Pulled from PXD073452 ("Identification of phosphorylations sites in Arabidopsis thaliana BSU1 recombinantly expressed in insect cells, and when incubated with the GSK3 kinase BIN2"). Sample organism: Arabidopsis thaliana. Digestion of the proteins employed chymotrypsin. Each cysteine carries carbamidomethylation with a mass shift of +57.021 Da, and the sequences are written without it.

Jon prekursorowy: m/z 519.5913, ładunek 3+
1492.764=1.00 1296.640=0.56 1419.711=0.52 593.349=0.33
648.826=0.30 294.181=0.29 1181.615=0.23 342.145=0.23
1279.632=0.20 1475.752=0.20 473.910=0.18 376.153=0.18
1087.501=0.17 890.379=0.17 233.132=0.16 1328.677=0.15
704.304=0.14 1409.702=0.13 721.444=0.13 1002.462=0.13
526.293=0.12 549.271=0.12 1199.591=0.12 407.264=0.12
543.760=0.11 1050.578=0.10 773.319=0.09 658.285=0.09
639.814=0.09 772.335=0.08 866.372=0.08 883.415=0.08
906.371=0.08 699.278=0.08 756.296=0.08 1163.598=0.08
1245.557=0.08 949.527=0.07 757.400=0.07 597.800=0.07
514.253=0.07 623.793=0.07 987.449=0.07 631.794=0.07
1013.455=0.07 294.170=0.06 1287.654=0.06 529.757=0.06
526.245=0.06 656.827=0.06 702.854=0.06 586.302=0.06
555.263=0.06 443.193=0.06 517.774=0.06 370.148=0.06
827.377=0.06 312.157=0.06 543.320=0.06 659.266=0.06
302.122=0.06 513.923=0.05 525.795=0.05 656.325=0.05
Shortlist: {"M(ox)LDMTNNKWIKF": "98%"}
Mods: oxidation on M1
Chemical formula: C70H109N17O19S2
Monoisotopic mass: 1555.7527 Da
Mass error: -0.4 ppm
Matched intensity: 43%
Backbone bonds with an ion: 9 of 11
Observed mass: 1555.752 Da
Order taken from the database: K11-F12
Assigned peaks: 294.181 = y2 | 407.264 = y3 | 593.349 = y4 | 721.444 = y5 | 949.527 = y7 | 1050.578 = y8 | 525.795 = y8++ | 1181.615 = y9 | 1296.640 = y10 | 648.826 = y10++ | 1409.702 = y11 | 376.153 = b3 | 1163.598 = y9-H2O | 1279.632 = y10-NH3 | 639.814 = y10-H2O++ | 312.157 = b3-CH4SO | 443.193 = b4-CH4SO | 658.285 = b6-CH4SO | 772.335 = b7-CH4SO | 1199.591 = b10-CH4SO | 1245.557 = b10-H2O | 623.793 = b10-NH3++ | 233.132 = a2 | 513.923 = parent-NH3+++ | 514.253 = parent-NH3+++ 13C